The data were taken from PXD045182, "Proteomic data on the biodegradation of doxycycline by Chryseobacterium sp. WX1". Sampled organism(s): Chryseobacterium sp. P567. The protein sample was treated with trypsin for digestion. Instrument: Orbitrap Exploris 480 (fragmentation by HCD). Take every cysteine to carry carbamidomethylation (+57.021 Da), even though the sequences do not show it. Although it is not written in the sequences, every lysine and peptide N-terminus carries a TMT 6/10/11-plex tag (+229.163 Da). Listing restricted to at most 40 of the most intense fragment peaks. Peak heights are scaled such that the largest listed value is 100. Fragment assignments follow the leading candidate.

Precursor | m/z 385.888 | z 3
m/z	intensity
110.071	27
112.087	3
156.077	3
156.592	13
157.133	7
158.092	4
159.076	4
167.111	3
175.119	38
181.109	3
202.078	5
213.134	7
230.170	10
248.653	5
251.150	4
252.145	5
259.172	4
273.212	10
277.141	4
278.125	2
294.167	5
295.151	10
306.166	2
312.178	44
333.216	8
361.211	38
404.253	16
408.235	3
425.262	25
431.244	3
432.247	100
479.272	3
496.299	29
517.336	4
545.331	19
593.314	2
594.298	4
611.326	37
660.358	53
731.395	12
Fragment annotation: y(1) +R (175.12), y(2) +H (312.18), y(2)^2 (156.59), y(3) +L (425.26), y(3)^2 (213.13), y(4) +A (496.30), y(4)^2 (248.65), y(5) +D (611.33), y(5)^2 (306.17), b(1) +M (361.21), b(2) +A (432.25), b(3) +I (545.33), b(4) +D (660.36), b(5) +A (731.40), y(1)-NH3 (158.09), y(2)-H2O (294.17), y(2)-NH3 (295.15), y(3)-NH3 (408.24), y(4)-NH3 (479.27), y(5)-H2O (593.31), y(5)-NH3 (594.30), a(1) (333.22), a(2) (404.25), a(3) (517.34), int(LH) (251.15), H immonium (110.07), R-NH3 immonium (112.09), cleaved tag (230.17)
Candidate sequences:
#1 MAIDALHR [99%]
Mods: only the fixed ones; Molecular formula: C47[13C]4H87N14[15N]O13S; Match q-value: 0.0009; Precursor neutral mass: 1154.642 Da; Peptide ends: one end was not made by the enzyme